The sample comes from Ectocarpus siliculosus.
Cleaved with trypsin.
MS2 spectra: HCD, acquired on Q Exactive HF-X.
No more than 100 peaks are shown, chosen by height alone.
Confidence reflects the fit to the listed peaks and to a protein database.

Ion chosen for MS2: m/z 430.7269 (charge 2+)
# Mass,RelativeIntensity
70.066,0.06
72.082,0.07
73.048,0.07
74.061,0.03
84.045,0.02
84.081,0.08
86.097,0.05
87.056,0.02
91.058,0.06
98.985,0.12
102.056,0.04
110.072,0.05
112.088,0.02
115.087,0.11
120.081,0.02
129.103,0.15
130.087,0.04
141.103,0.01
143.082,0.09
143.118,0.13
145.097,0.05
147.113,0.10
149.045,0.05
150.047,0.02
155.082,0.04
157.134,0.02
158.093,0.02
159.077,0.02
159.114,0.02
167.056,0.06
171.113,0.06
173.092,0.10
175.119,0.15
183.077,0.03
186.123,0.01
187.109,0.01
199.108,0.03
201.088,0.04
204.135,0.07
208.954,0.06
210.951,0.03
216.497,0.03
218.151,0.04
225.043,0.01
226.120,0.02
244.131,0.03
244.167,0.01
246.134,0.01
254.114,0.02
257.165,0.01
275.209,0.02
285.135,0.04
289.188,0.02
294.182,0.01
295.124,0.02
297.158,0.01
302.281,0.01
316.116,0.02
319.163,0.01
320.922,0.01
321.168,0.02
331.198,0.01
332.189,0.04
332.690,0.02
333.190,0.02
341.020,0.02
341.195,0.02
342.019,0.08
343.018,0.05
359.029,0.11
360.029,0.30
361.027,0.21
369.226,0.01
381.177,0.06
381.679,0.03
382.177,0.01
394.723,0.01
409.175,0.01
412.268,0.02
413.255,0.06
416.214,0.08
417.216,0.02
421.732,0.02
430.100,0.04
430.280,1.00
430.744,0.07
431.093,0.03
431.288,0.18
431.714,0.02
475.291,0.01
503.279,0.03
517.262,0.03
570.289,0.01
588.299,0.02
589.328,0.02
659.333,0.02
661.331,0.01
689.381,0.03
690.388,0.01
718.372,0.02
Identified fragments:
* 129.103 = y1-H2O
* 115.087 = a2
* 147.113 = y1
* 143.082 = b2
* 84.081 = immonium K-NH3
* 72.082 = immonium V
* 102.056 = immonium E
* 130.087 = y1-NH3
* 218.151 = y2
* 244.131 = a3
* 289.188 = y3
* 254.114 = b3-H2O
* 84.045 = immonium E-H2O
* 718.372 = y7
* 87.056 = immonium N
* 589.328 = y6
* 475.291 = y5
Candidate: AAENSVAAK [0.90]
Formula: C35H61N11O14
Calculated monoisotopic mass: 859.4399 Da
Precursor error: -0.8 ppm
Source protein: Protein kinase domain-containing protein (Esi_0133_0031, D7FJD6)
Taxon: Ectocarpus siliculosus
Precursor neutral mass: 859.439 Da
Residues whose order the peaks leave open: S5-V6